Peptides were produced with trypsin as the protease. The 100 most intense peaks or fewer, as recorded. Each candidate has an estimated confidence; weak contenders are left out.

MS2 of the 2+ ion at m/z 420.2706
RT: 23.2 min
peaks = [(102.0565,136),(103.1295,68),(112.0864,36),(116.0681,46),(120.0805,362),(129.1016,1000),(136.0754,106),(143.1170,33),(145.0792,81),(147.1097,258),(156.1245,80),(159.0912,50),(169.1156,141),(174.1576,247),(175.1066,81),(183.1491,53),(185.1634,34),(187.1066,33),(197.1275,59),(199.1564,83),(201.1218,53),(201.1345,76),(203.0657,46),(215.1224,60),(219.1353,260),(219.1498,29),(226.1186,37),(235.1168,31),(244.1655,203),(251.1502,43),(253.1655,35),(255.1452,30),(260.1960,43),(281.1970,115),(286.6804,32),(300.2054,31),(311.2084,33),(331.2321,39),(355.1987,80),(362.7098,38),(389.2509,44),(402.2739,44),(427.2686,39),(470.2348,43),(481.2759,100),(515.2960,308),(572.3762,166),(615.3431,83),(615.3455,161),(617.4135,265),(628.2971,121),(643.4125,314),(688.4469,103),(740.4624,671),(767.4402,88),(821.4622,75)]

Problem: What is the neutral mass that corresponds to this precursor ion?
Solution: 838.527 Da, where the mass equals 2 times (m/z − 1.00728).

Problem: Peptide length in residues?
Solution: A total of 9 residues.

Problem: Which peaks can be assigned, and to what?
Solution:
129.1016 y1-H2O
740.4624 y8
643.4125 y7
147.1097 y1
572.3762 y6
197.1275 b2
402.2739 y4
260.1960 y2
331.2321 y3

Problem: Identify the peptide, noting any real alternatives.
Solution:
#1 VPAGLAALK, 99%

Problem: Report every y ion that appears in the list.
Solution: y1, y2, y3, y4, y6, y7 and y8.

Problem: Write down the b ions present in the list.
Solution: b2.

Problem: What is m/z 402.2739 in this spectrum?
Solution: m/z 402.2739 is due to y4, that is, the last 4 residues (AALK), charge 1+.